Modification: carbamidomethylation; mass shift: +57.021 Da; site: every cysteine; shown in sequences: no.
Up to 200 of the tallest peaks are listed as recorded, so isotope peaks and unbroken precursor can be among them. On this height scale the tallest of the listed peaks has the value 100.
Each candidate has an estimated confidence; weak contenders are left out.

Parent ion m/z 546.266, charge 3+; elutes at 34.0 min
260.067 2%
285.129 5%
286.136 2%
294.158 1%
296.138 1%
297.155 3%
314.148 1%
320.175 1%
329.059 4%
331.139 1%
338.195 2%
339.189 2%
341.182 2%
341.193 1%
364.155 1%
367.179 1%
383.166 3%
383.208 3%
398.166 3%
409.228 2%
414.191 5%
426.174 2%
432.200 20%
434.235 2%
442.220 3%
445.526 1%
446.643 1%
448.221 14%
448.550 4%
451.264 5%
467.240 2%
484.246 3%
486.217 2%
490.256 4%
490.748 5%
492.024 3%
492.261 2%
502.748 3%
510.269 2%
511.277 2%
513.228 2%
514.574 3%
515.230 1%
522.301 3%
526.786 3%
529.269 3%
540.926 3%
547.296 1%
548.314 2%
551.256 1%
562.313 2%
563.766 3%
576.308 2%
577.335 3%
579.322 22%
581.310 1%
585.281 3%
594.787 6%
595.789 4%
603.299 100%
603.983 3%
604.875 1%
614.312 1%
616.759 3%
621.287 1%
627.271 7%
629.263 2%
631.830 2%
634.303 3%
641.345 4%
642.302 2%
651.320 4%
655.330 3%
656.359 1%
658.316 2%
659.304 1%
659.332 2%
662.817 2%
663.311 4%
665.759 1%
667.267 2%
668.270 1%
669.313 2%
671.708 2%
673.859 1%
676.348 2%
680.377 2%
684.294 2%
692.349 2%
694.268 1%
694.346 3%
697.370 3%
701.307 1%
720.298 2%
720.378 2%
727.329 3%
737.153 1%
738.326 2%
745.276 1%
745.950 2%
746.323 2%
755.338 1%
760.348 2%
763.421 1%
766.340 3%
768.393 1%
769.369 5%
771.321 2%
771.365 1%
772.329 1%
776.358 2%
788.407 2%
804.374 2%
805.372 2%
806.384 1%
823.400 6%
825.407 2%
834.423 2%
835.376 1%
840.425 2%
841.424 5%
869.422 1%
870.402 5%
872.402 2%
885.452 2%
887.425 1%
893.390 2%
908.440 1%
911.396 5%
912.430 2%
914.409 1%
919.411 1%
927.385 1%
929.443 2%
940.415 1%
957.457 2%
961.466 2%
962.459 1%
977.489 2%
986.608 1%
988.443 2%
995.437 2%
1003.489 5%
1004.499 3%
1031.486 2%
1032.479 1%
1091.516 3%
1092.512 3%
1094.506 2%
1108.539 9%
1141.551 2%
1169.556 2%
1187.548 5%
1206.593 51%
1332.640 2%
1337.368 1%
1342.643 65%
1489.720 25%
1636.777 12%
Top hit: FFHPEREDGALYR [99%]
Formula: C75H105N21O21
Calculated mass: 1635.7794 Da
Share of listed intensity explained: 50%
Bonds covered: 10 of 12
Observed mass: 1635.776 Da
Peak annotations:
b3-H2O 414.191
b3 432.200
y3-NH3 434.235
y11+++ 448.221
y3 451.264
y8++ 490.256
y4 522.301
y5 579.322
y10-NH3++ 594.787
y10++ 603.299
internal-PERED 627.271
y11-H2O++ 662.817
y11-NH3++ 663.311
y6-H2O 676.348
internal-PEREDG 684.294
y6 694.346
y7-H2O 805.372
y7 823.400
y8-H2O 961.466
y9-NH3 1091.516
y9-NH3 isotope 1092.512
y9 1108.539
y11 1342.643
y12 1489.720
precursor 1636.777

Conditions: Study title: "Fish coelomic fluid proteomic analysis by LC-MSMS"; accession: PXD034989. Proteins were subjected to digestion with trypsin. Data were collected on timsTOF Pro.